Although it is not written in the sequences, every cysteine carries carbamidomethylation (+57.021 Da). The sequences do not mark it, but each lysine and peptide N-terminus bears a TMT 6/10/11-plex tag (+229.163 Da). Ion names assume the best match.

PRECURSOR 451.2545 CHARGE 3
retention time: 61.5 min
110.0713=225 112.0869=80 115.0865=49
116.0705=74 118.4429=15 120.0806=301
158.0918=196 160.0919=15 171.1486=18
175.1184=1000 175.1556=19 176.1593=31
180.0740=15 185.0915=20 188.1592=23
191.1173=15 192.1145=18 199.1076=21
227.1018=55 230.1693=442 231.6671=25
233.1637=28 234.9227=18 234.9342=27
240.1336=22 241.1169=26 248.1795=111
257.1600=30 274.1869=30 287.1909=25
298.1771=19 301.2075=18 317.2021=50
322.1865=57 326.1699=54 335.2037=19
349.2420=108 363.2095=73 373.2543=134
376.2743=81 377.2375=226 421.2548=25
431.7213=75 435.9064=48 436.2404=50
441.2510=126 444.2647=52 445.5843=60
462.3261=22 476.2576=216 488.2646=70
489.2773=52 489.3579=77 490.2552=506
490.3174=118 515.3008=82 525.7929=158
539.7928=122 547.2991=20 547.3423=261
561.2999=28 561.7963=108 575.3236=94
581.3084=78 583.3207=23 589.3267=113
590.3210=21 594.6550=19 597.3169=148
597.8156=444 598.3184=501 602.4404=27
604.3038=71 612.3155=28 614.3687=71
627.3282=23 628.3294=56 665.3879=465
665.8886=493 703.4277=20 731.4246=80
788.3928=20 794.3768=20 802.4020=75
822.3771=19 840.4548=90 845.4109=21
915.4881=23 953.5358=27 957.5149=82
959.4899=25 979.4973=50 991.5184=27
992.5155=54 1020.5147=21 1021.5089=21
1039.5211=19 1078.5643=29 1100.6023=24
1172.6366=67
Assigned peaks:
175.1184 → y1+ +R
274.1869 → y2+ +V
373.2543 → y3+ +V
431.7213 → y8++
488.2646 → y9++ +I
377.2375 → b1+ +F
490.3174 → b2+ +I
547.3423 → b3+ +G
731.4246 → b5+ +PS
979.4973 → b7+ +PE[Cation:Na]
1078.5643 → b8+ +V
158.0918 → y1-NH3+
257.1600 → y2-NH3+
604.3038 → y5-NH3+
788.3928 → y7-NH3+
845.4109 → y8-NH3+
957.5149 → y9-H2O+
349.2420 → a1+
462.3261 → a2+
703.4277 → a5+
445.5843 → precursor-NH3+++
112.0869 → imm. R-NH3
120.0806 → imm. F
230.1693 → tag ion
Sequences that fit:
* FIGPSPEVVR plus a sodium ion in place of a proton (+21.982 Da), site not determined | 90%

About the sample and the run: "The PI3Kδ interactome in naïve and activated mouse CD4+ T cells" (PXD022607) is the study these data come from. Sample source (organism): Mus musculus. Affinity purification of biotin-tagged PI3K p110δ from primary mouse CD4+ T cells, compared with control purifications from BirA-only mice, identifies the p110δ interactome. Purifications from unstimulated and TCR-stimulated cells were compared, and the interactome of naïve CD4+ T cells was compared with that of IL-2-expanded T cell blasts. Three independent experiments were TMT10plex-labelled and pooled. Experimental condition: material: CD4+ T cell blasts; extract: streptavidin affinity purification; mixed: p110δ-AviTag vs control pull-down, unstimulated vs TCR-stimulated. The protease used was trypsin. Spectra were acquired by HCD fragmentation; the instrument was Q Exactive Plus.